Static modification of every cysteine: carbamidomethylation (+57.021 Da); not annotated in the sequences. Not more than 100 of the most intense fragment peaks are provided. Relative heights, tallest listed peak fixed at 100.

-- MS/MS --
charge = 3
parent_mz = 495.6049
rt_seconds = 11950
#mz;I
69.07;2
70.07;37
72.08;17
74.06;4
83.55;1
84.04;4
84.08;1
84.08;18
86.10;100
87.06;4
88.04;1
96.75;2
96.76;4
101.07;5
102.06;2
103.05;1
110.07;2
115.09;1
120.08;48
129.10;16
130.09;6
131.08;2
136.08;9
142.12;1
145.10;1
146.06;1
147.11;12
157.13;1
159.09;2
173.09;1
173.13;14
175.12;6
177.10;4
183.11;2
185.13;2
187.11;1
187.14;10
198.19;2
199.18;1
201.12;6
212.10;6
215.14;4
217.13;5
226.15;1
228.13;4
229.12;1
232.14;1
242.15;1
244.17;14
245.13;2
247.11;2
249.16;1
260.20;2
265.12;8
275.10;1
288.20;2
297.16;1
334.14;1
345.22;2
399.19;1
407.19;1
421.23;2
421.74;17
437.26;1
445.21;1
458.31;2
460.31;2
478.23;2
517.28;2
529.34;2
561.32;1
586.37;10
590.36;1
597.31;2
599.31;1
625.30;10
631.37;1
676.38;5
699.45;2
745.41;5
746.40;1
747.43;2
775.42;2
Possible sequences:
#1 KYDAFIASESLIK (confidence 0.99)
Mods: none | Molecular formula: C69H109N15O21 | Theoretical neutral mass: 1483.7922 Da | Precursor mass error: +0.4 ppm | Share of listed intensity explained: 57% | Bond coverage: 9 of 12 | Source protein: Large ribosomal subunit protein uL1 (TRIADDRAFT_63100, B3RRK5) | Location: 105-117 | Neutral mass: 1483.793 Da | Residues whose order the peaks leave open: K1-D3, S8-E9
Ion assignments:
86.10 immonium L/I
120.08 immonium F
84.08 immonium K-NH3
129.10 y1-H2O
173.13 int. SL-CO
147.11 y1
187.14 y3^2+
625.30 b5
136.08 immonium Y
201.12 int. SL
130.09 y1-NH3
676.38 y6
84.04 immonium E-H2O
74.06 y1^2+
460.31 y4
747.43 y7
102.06 immonium E
260.20 y2
478.23 b4
597.31 a5
183.11 int. SL-H2O
185.13 int. IA
334.14 int. DAF
407.19 b3
157.13 int. IA-CO
88.04 immonium D
Probably co-isolated: EYLGAILGR/2 at m/z 496.28, with y1 175.12, y2 232.14, y3 345.22, y4 458.31, y5 529.34, y6 586.37, y7 699.45

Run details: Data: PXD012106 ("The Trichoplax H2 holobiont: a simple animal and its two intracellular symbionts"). The sample was obtained from Trichoplax sp. H2. Recorded for this sample: material: whole animals. Proteins were subjected to digestion with trypsin. The instrument in this experiment was Q Exactive; ions were fragmented by HCD.